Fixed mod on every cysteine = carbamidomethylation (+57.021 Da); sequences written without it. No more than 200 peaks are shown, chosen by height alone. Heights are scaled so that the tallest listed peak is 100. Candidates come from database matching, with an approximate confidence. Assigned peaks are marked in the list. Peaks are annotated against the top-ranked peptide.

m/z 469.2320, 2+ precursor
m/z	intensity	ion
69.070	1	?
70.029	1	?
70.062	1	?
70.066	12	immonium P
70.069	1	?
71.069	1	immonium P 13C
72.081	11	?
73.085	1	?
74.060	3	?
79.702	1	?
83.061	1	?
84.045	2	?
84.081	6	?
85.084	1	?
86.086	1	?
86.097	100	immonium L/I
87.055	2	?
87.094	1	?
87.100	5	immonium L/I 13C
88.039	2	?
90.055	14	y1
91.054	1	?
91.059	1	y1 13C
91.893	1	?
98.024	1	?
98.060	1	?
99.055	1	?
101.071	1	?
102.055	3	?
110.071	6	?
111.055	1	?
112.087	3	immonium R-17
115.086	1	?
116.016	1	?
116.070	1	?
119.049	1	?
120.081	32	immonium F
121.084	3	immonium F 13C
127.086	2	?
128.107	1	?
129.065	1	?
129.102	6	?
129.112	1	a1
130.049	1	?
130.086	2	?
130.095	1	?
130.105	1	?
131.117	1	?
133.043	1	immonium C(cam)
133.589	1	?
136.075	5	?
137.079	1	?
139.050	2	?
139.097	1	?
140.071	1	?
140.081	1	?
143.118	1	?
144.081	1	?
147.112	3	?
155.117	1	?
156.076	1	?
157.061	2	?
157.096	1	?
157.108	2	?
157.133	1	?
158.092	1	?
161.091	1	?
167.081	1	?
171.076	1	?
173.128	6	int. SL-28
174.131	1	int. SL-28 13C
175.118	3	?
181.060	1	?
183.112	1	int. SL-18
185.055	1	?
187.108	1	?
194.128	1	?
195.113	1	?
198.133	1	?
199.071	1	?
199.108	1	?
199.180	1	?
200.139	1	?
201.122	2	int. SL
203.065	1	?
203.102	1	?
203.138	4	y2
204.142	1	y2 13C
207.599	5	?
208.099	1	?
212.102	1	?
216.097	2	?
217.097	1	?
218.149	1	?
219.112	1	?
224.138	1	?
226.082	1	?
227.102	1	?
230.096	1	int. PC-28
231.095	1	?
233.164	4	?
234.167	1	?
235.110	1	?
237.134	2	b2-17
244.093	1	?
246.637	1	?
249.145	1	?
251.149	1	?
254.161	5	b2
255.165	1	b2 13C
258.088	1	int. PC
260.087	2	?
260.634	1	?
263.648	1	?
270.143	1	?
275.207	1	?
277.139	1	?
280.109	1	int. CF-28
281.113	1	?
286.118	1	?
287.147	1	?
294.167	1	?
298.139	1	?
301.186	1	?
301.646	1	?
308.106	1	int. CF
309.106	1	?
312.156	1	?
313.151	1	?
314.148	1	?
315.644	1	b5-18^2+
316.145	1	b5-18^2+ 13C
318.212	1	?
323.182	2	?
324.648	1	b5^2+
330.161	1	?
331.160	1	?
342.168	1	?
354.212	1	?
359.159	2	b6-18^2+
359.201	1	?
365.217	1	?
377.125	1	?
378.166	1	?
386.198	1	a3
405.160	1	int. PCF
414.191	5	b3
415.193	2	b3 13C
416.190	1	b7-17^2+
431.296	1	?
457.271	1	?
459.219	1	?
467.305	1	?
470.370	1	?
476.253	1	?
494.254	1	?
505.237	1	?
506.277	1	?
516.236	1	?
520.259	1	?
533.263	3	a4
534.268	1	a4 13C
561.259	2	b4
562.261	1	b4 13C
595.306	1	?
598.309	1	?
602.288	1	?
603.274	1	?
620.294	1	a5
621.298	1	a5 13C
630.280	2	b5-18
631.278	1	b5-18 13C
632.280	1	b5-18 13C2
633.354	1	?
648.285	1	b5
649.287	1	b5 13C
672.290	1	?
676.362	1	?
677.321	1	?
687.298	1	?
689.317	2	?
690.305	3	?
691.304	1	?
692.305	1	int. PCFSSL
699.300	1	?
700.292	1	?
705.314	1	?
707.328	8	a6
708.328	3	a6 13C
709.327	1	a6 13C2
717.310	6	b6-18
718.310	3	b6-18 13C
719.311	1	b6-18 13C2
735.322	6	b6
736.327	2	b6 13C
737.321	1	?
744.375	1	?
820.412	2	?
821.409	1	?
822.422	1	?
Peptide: RPCFSSLA (confidence 0.99)
Modifications: only the fixed ones | Calculated monoisotopic mass: 936.4487 Da | Cleavages seen: 6 of 7 | Protein match: Albumin (ALB, A0A6I9IHM8) | Protein positions: 508-515 | Protein's organism: Vicugna pacos | Neutral mass: 936.449 Da | Order not shown by the fragments: R1-P2

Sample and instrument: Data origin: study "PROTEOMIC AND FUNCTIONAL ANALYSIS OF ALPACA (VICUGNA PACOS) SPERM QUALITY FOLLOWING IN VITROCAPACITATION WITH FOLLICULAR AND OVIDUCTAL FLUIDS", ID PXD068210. The specimen is from Vicugna pacos. Sample details: material: follicular fluid; time: preovulatory (7-9 mm follicles). Proteins were subjected to digestion with trypsin. The mass spectrometer used was Q Exactive, with HCD as the fragmentation method.